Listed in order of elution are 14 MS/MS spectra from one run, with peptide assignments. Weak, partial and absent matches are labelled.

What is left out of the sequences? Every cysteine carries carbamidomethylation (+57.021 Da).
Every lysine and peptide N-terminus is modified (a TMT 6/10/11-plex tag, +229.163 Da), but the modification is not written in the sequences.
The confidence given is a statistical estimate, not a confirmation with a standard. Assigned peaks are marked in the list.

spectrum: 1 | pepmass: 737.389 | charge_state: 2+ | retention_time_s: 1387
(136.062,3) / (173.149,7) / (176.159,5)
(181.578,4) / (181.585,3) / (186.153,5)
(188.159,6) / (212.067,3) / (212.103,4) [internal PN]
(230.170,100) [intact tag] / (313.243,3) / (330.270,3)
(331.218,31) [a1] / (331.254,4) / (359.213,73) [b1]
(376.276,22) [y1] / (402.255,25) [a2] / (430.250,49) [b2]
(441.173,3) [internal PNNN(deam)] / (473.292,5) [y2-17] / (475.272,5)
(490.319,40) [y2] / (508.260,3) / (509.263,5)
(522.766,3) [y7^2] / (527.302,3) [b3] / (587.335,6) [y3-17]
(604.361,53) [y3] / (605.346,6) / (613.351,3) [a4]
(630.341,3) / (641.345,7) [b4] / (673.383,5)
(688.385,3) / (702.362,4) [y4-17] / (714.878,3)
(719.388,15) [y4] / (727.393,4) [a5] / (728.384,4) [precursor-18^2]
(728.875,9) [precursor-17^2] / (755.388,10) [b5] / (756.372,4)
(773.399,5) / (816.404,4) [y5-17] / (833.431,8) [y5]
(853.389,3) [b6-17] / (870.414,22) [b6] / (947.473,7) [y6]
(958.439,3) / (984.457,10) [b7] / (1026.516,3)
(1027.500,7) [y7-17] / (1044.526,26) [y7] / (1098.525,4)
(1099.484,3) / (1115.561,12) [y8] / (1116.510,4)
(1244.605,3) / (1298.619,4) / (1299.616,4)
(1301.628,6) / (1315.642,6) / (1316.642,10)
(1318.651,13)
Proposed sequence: EAPNNN(deam)NNK
P(correct): 0.99
Modifications: deamidation on N6 | Calculated monoisotopic mass: 1472.7625 Da | Cleavages seen: 8 of 8 | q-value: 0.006 | Source protein: leucine--tRNA ligase (PF3D7_0622800, C6KT64) | Organism: Plasmodium falciparum | Observed mass: 1472.763 Da

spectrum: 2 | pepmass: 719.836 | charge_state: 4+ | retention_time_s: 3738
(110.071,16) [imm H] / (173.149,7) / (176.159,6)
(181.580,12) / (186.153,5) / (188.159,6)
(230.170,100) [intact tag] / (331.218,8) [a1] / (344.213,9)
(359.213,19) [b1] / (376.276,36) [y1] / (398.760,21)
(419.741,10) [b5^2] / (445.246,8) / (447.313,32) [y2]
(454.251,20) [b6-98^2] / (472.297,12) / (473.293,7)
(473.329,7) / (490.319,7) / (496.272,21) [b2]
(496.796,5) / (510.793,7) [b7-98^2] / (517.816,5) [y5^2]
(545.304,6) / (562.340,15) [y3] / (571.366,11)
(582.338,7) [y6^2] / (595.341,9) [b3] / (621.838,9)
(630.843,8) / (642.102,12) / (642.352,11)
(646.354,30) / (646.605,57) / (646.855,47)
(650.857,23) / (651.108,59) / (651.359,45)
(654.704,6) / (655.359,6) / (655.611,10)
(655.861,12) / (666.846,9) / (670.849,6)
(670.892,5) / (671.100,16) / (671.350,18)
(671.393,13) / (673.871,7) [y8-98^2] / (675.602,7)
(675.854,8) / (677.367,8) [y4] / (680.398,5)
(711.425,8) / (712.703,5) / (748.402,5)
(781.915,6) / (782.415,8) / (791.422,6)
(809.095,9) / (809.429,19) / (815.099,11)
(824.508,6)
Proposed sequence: EHVSRS(ph)IS(ph)FNS(ph)EKDDAK
P(correct): 0.90
Other candidates: EHVS(ph)RSIS(ph)FNS(ph)EKDDAK, probability 0.10
Localization is not certain.
Modifications: phosphorylation on S6, phosphorylation on S8 and phosphorylation on S11 | Calculated monoisotopic mass: 2875.3164 Da | Cleavages seen: 10 of 16 | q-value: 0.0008 | Source protein: Serine/arginine-rich splicing factor 12 (PF3D7_0503300, Q8I468) | Organism: Plasmodium falciparum | Observed mass: 2875.315 Da

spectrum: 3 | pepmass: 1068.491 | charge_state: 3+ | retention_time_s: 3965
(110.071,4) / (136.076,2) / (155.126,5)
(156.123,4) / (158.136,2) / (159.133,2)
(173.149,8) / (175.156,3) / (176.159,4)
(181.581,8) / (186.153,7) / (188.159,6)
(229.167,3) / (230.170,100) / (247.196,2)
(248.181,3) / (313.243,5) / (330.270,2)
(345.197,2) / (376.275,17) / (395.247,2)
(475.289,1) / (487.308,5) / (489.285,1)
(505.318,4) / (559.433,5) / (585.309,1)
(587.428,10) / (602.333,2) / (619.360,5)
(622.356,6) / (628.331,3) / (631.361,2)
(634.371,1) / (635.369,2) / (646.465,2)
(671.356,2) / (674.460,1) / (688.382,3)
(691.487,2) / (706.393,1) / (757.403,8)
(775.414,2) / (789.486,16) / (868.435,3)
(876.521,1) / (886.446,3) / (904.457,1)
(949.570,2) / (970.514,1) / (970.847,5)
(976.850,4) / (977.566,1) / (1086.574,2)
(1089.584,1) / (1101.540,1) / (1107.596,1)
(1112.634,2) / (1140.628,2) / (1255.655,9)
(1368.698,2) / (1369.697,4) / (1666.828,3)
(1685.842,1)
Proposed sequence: unknown
Observed mass: 3202.451 Da

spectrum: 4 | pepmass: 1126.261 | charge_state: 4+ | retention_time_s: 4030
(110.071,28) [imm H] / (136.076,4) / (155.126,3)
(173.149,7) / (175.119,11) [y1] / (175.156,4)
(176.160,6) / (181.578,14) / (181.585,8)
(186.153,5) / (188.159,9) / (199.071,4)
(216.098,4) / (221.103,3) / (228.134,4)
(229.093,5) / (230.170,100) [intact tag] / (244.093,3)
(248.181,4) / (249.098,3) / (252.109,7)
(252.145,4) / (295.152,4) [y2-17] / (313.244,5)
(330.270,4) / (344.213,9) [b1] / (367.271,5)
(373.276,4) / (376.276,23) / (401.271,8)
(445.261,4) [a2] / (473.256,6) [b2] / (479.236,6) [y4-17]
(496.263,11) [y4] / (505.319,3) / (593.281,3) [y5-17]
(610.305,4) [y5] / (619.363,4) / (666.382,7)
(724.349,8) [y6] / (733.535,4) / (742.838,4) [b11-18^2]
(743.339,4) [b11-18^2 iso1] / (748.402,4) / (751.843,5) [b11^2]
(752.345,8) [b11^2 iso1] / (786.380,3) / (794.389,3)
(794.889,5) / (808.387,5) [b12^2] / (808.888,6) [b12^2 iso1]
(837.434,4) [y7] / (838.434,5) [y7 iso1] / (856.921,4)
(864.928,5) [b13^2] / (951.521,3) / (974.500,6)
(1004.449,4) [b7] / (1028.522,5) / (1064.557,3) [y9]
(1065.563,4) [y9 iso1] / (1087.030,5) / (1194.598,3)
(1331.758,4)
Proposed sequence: NESNTNDRNNNIILNTDQTNS(ph)EHNNMENIINNPSHR isolated at M+2
P(correct): 0.35
Other candidates: NESNTNDRNNNIILNT(ph)DQTNSEHNNMENIINNPSHR isolated at M+2, probability 0.25; NESNTNDRNNNIILNTDQT(ph)NSEHNNMENIINNPSHR isolated at M+2, probability 0.20
Localization is not certain.
Source protein: SANT domain-containing protein (PF3D7_1225200, Q8I5G5) | Organism: Plasmodium falciparum | Observed mass: 4501.015 Da (M+2 peak)

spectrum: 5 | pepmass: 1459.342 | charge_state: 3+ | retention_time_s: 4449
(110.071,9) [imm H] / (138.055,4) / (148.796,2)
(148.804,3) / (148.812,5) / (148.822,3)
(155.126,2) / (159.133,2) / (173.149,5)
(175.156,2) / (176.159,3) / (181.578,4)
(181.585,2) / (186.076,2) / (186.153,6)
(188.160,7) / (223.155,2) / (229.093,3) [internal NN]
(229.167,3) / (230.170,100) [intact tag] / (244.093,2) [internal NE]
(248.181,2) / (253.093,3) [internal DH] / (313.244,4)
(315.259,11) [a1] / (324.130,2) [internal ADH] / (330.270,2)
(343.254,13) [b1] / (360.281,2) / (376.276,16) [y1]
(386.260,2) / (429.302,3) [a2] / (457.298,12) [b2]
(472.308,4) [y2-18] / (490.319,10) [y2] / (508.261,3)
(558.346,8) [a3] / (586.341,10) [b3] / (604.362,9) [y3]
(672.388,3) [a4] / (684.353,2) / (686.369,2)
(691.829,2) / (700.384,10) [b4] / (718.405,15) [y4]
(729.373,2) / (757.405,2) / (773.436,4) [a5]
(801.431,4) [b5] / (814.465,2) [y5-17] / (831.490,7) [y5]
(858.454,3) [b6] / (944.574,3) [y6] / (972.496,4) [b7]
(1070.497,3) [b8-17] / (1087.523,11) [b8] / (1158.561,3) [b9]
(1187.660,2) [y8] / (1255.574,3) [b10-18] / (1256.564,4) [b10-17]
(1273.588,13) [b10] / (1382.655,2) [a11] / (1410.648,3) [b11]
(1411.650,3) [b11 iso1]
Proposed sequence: LNENTGNDADHIQNEDNKMS(ph)S(ph)QNNEIINNNK isolated at M+1
P(correct): 0.85
Modifications: phosphorylation on S20 and phosphorylation on S21 | Calculated monoisotopic mass: 4373.9830 Da | Cleavages seen: 18 of 30 | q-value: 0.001 | Source protein: Ubiquitin-like protein, putative (PF3D7_0922100, Q8I2T2) | Organism: Plasmodium falciparum | Observed mass: 4375.004 Da (M+1 peak)

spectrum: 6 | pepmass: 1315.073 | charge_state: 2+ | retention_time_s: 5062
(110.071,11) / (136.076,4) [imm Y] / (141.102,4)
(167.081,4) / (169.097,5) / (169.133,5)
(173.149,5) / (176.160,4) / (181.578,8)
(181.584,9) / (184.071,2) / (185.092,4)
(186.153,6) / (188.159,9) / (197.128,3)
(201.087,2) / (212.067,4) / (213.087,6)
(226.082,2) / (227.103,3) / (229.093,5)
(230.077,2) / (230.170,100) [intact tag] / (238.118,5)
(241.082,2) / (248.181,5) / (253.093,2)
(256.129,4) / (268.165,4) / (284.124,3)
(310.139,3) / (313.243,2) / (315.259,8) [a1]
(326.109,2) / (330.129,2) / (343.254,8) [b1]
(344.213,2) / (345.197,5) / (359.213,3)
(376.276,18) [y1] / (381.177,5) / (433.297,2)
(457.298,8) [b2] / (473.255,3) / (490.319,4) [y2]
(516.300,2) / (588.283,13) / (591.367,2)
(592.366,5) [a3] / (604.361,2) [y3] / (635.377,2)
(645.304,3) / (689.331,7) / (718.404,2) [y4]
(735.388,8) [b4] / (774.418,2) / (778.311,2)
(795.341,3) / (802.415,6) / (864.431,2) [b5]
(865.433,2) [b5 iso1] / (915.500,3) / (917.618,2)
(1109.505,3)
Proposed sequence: LNYDEEDY(ph)SDEDINNNK isolated at M+1
P(correct): 0.55
Other candidates: LNYDEEDYS(ph)DEDINNNK isolated at M+1, probability 0.35
Localization is not certain.
Source protein: U3 small nucleolar RNA-interacting protein 2, putative (PF3D7_1226700, Q8I5F1) | Organism: Plasmodium falciparum | Observed mass: 2628.131 Da (M+1 peak)

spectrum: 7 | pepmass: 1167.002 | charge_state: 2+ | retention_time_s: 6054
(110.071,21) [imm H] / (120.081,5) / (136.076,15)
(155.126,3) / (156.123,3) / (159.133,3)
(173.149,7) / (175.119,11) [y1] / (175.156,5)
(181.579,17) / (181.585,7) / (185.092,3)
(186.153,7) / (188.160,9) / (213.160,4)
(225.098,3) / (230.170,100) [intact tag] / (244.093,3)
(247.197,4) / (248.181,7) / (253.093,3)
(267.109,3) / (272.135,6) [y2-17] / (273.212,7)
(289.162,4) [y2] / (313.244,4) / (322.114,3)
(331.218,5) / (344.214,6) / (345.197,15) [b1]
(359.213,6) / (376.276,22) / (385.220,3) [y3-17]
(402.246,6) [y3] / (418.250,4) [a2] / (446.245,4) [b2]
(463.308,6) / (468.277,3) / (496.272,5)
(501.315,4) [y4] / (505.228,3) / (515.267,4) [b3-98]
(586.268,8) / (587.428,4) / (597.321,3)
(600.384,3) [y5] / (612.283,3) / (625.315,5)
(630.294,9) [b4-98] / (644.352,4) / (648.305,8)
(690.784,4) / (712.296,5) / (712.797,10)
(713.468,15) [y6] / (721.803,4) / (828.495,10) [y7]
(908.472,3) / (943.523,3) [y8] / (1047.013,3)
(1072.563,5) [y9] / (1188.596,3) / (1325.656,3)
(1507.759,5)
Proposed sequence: DTS(ph)DIS(ph)HDEDDLVVINR isolated at M+1
P(correct): 0.98
Modifications: phosphorylation on S3 and phosphorylation on S6 | Calculated monoisotopic mass: 2330.9872 Da | Cleavages seen: 11 of 16 | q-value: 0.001 | Source protein: t-SNARE coiled-coil homology domain-containing protein (PF3D7_1407200, Q8IM22) | Organism: Plasmodium falciparum | Observed mass: 2331.989 Da (M+1 peak)

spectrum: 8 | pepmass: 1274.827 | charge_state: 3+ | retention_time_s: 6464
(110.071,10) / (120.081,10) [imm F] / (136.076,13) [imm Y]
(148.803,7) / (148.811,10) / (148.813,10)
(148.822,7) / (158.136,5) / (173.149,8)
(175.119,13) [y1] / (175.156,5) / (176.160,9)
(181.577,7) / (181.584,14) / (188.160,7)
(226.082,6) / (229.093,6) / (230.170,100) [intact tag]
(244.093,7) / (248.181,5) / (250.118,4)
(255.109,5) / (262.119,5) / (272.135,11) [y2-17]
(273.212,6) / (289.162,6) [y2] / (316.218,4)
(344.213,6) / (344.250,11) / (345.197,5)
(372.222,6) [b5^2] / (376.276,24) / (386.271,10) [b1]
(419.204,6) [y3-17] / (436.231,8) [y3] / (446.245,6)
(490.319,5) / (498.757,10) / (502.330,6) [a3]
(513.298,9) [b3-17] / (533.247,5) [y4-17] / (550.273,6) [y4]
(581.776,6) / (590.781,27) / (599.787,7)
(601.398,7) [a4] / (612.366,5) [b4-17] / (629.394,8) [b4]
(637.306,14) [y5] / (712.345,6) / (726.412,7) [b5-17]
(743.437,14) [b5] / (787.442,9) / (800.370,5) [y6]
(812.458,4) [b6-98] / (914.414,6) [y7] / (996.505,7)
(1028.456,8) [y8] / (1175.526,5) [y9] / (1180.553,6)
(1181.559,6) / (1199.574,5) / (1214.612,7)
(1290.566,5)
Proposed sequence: RGSVNS(ph)S(ph)DS(ph)DLENGTNEGMNNFNNYSNFNR
P(correct): 0.40
Other candidates: RGSVNSS(ph)DS(ph)DLENGT(ph)NEGMNNFNNYSNFNR, probability 0.15; RGSVNS(ph)SDS(ph)DLENGT(ph)NEGMNNFNNYSNFNR, probability 0.10; RGSVNS(ph)S(ph)DSDLENGT(ph)NEGMNNFNNYSNFNR, probability 0.10
Localization is not certain.
Observed mass: 3821.459 Da

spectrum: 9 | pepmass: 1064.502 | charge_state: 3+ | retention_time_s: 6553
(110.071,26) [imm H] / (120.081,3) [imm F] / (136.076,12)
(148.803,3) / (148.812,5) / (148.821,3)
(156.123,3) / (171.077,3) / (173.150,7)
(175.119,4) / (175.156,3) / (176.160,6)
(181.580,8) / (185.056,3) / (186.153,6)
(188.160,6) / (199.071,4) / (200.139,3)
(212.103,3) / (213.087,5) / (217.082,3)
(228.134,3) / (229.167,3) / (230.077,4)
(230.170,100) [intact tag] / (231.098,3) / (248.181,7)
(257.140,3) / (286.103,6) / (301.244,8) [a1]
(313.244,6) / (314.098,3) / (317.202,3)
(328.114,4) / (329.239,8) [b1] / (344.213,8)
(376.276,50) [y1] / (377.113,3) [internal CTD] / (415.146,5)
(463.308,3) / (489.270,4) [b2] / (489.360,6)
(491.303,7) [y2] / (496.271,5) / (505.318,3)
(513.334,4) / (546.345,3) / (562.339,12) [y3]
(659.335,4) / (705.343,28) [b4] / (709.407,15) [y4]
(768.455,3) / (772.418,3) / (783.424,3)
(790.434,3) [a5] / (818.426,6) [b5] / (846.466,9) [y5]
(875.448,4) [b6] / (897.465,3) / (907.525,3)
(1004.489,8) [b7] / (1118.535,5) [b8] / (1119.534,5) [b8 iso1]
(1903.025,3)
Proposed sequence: VCTDIGENIS(ph)DTELNNM(ox)IHFADK isolated at M+1
P(correct): 0.65
Other candidates: VCTDIGENISDT(ph)ELNNM(ox)IHFADK isolated at M+1, probability 0.35
Localization is not certain.
Source protein: Centrin-4 (PF3D7_1105500, Q8I714) | Organism: Plasmodium falciparum | Observed mass: 3190.484 Da (M+1 peak)

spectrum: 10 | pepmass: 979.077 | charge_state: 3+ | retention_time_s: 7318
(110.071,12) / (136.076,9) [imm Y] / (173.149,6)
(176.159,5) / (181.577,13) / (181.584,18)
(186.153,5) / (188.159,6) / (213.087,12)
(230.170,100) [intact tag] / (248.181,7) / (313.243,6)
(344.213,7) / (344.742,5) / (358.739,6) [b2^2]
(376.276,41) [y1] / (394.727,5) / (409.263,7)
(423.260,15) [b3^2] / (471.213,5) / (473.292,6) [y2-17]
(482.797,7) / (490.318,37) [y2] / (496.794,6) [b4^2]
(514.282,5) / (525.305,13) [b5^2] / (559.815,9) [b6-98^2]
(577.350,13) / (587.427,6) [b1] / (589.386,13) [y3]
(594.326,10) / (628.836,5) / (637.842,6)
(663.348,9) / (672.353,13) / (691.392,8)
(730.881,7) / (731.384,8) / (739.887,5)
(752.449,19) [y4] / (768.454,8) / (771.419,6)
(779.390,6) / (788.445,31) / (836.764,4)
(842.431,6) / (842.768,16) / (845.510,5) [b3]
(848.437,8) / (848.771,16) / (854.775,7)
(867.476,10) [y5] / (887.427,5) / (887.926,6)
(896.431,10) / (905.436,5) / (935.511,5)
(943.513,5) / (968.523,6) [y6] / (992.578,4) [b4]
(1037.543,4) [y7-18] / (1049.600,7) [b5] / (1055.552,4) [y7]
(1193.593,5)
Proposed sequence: KEEFGS(ph)S(ph)S(ph)S(ph)YSTDYVNK
P(correct): 0.25
Other candidates: KEEFGS(ph)SS(ph)S(ph)Y(ph)STDYVNK, probability 0.15; KEEFGS(ph)S(ph)S(ph)SY(ph)STDYVNK, probability 0.15; KEEFGS(ph)S(ph)SS(ph)Y(ph)STDYVNK, probability 0.10
Localization is not certain.
Observed mass: 2934.209 Da

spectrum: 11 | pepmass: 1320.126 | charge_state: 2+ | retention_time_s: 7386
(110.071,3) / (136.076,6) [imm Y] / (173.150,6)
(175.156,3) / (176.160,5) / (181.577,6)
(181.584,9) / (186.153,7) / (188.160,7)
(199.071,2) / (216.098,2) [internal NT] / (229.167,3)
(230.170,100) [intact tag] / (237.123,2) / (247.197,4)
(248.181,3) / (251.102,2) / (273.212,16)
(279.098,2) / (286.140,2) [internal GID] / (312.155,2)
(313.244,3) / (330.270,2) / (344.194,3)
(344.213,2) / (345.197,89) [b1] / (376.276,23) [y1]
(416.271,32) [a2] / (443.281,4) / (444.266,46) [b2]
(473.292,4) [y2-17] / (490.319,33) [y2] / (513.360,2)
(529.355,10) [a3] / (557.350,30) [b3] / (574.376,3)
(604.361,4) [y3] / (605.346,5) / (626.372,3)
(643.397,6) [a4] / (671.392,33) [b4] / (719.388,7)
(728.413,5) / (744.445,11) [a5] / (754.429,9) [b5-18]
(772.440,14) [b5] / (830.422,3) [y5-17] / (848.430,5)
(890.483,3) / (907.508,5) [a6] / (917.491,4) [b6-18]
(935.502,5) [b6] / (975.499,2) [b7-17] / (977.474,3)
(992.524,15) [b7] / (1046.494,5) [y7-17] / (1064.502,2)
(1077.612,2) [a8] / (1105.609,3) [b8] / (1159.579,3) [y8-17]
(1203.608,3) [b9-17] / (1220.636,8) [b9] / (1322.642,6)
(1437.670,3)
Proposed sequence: DVLNTYGIDY(ph)LSEENNNK
P(correct): 0.80
Other candidates: DVLNTYGIDYLS(ph)EENNNK, probability 0.10
Localization is not certain.
Source protein: Uncharacterized protein (PF3D7_1227600, Q8I5E2) | Organism: Plasmodium falciparum | Observed mass: 2638.237 Da

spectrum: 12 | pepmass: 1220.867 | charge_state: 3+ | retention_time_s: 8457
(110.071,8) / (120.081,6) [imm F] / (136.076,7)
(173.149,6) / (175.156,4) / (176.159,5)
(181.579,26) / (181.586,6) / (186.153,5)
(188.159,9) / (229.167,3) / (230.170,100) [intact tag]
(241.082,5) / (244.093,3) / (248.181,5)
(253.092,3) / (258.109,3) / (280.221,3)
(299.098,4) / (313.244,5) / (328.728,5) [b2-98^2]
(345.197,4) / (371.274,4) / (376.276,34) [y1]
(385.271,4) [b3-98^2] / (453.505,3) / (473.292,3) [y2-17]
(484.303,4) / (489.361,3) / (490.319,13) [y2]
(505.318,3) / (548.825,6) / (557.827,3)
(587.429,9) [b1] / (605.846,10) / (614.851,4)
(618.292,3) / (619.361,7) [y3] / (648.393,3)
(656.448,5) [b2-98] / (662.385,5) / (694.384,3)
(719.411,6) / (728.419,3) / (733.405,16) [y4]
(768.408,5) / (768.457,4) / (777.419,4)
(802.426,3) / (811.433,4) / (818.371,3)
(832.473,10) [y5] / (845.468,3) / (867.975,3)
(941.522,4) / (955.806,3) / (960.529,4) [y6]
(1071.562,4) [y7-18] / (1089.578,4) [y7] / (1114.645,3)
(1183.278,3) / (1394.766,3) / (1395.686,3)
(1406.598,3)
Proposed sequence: KS(ph)LS(ph)EENLNDS(ph)LFS(ph)NDEQVNENK
P(correct): 0.60
Observed mass: 3659.579 Da

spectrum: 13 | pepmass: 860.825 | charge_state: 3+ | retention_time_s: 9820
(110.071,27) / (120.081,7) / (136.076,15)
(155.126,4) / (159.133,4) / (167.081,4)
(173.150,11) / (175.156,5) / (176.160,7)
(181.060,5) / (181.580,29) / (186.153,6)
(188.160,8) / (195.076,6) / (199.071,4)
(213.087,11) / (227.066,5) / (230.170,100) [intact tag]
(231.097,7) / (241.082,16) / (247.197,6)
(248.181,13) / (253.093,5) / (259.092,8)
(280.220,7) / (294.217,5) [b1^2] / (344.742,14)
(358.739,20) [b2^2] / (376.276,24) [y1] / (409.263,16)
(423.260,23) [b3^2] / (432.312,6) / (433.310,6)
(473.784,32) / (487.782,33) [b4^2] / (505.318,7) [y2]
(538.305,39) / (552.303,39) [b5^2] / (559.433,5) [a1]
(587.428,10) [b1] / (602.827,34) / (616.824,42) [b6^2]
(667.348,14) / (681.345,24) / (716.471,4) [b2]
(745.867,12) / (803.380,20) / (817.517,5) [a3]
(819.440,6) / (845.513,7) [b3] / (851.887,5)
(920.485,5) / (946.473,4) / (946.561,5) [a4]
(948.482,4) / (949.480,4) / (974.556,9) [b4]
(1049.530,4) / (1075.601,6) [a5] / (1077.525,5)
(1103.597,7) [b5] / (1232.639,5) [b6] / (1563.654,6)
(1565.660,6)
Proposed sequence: KEEEEEKEIEIEK isolated at M+2
P(correct): 0.95
Modifications: only the fixed ones | Calculated monoisotopic mass: 2577.4561 Da | Cleavages seen: 8 of 12 | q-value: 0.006 | Source protein: NAA35-like N-terminal domain-containing protein (PF3D7_0911400, Q8I338) | Organism: Plasmodium falciparum | Observed mass: 2579.453 Da (M+2 peak)

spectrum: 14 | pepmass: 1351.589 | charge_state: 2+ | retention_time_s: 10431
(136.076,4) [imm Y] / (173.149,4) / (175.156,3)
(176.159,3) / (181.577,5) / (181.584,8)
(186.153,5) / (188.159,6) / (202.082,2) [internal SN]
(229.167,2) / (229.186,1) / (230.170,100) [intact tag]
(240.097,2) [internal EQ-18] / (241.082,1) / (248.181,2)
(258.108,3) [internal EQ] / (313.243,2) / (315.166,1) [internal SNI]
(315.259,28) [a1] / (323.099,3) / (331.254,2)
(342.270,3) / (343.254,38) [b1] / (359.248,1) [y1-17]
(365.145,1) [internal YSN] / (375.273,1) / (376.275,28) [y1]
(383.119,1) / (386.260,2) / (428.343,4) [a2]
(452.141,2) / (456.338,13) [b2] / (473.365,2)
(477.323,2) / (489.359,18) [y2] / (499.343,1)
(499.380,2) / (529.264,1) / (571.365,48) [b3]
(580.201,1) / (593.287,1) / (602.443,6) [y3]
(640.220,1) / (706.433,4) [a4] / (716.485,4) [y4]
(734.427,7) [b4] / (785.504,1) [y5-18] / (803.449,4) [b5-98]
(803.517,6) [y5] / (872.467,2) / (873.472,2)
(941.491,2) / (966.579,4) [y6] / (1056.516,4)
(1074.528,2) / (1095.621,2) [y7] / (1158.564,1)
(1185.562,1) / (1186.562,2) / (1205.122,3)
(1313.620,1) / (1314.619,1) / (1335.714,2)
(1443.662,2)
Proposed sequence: IIDYS(ph)S(ph)S(ph)DEQEYSNILK
P(correct): 0.90
Modifications: phosphorylation on S5, phosphorylation on S6 and phosphorylation on S7 | Calculated monoisotopic mass: 2701.1620 Da | Cleavages seen: 11 of 16 | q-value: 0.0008 | Source protein: WD repeat-containing protein 70, putative (PF3D7_1033500, Q8IJ73) | Organism: Plasmodium falciparum | Observed mass: 2701.163 Da

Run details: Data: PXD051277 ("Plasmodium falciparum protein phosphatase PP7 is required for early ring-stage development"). The biological material was derived from Plasmodium falciparum 3D7. Experimental condition: strain: 3D7 DiCre PP7-HA:loxP; material: schizonts (saponin-lysed parasite pellet); medium: RPMI 1640 with Albumax II in human erythrocytes; extract: SMOAC phosphopeptide enrichment, basic reversed-phase fractionation; tmt channels: vehicle (DMSO) vs rapamycin-induced PP7 disruption, 5 each; fraction: fraction 4. Peptides were generated by digestion with trypsin. Note that the data were acquired on Orbitrap Eclipse with HCD fragmentation.